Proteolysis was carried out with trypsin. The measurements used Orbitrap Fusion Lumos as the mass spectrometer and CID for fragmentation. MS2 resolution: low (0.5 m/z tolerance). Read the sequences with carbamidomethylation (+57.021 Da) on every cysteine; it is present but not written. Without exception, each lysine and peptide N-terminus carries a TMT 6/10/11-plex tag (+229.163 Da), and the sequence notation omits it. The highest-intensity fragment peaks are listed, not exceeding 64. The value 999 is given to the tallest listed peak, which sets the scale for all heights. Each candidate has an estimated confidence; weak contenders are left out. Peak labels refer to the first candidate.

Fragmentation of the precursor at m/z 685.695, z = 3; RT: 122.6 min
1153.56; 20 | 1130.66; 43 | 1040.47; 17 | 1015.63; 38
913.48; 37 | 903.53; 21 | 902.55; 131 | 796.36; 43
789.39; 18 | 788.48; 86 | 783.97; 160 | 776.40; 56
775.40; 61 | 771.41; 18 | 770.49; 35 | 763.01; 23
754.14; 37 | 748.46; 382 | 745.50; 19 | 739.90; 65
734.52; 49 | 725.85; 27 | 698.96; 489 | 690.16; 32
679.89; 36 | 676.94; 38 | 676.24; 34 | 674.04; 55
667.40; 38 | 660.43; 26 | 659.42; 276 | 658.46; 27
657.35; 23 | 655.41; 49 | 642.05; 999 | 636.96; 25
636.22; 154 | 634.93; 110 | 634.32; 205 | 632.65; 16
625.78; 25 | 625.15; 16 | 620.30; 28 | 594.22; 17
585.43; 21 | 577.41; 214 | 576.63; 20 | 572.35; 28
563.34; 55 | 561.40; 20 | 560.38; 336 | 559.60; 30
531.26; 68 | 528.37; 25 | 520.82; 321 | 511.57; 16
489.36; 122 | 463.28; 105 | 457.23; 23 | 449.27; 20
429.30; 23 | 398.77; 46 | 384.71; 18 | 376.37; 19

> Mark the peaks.
- b5^2+, 398.77
- b6^2+, 463.28
- y2, 489.36
- b7^2+, 520.82
- b3, 531.26
- y3, 560.38
- y3 M+1, 561.40
- b8^2+, 577.41
- b9^2+, 634.32
- b13^3+, 642.05
- y4, 659.42
- y4 M+1, 660.43
- b10^2+ or y10^2+, 698.96
- b11^2+, 748.46
- y11^2+, 763.01
- y5-H2O, 770.49
- y5-H2O M+1, 771.41
- b12^2+, 783.97
- y5, 788.48
- y5 M+1, 789.39
- b5, 796.36
- y6, 902.55
- y6 M+1, 903.53
- y7, 1015.63
- b7, 1040.47
- y8, 1130.66
- b8, 1153.56

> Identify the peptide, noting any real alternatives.
DGEQHEDLNEVAKL (99%)

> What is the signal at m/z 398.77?
At m/z 398.77: b5^2+, corresponding to the first 5 residues (DGEQH), charge 2+.

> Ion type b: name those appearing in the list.
b3, b5, b6, b7, b8, b9, b11, b12 and b13.

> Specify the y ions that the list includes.
y2, y3, y4, y5, y6, y7, y8 and y11.